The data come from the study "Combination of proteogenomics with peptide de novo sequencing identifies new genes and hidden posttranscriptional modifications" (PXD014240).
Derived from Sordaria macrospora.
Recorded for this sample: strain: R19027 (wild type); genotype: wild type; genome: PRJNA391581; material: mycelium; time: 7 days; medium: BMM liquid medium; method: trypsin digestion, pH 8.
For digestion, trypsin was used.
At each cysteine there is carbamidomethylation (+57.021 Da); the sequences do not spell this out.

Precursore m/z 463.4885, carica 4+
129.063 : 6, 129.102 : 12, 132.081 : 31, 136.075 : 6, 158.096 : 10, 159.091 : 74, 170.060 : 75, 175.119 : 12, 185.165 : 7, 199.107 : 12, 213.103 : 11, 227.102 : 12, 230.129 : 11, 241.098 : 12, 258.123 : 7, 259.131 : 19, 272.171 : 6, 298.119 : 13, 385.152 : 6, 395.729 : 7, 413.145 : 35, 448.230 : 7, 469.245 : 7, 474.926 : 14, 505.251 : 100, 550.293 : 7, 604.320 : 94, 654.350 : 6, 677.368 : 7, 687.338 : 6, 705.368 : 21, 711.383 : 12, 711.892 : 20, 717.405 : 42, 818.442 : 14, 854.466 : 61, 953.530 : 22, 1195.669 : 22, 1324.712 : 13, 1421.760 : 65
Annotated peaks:
175.12: y1
448.23: y3
505.25: y4
604.32: y5
717.41: y6
854.47: y7
953.53: y8
1195.67: y10
1324.71: y11
1421.76: y12
711.38: y12 2+
258.12: b2
654.35: y11-NH3 2+
230.13: a2
199.11: internal PE-CO
227.10: internal PE
705.37: internal PENKVH
159.09: imm. W
711.89: y12 2+ M+1
Peptide candidates:
1. WAGDPENKVHLVGSWR (0.99)
Formula: C84H123N25O23; Error: +1.4 ppm; Share of listed intensity explained: 66%; Bond coverage: 11 of 15; Organism: Sordaria macrospora; Precursor neutral mass: 1849.925 Da